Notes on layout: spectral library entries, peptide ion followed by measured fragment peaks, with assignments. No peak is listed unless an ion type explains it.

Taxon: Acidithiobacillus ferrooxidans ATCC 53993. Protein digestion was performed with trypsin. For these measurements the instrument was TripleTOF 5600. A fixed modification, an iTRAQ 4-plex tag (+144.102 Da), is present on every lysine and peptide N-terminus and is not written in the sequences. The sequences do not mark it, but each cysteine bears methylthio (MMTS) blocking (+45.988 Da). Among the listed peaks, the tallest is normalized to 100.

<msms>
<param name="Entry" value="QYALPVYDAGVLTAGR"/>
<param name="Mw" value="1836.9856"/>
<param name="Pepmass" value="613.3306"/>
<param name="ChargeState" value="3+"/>
<Mz>136.076 145.109 158.092 175.118 197.128 244.093 245.176 273.167 286.151 303.178 387.199 404.223 408.240 436.229 475.217 479.269 507.261 517.305 592.357 603.313 616.378 620.347 655.385 673.386 717.408 744.428 816.472 859.456 1022.511 1094.549</Mz>
<rel_int>30 11 5 5 6 5 6 23 7 7 5 17 5 23 10 13 100 33 16 4 10 97 4 44 7 26 19 23 13 4</rel_int>
<ann>"immonium Y" "cleaved tag" "y1-NH3" "y1" "PV internal" "DAG internal" "a1" "b1" "y3-NH3" "y3" "y4-NH3" "y4" "a2" "b2" "PVYD internal" "a3" "b3" "y5" "a4" "b4-NH3" "y6" "b4" "y7-H2O" "y7" "b5" "y8" "b6" "y9" "y10" "b8"</ann>
</msms>
Match probability: 0.99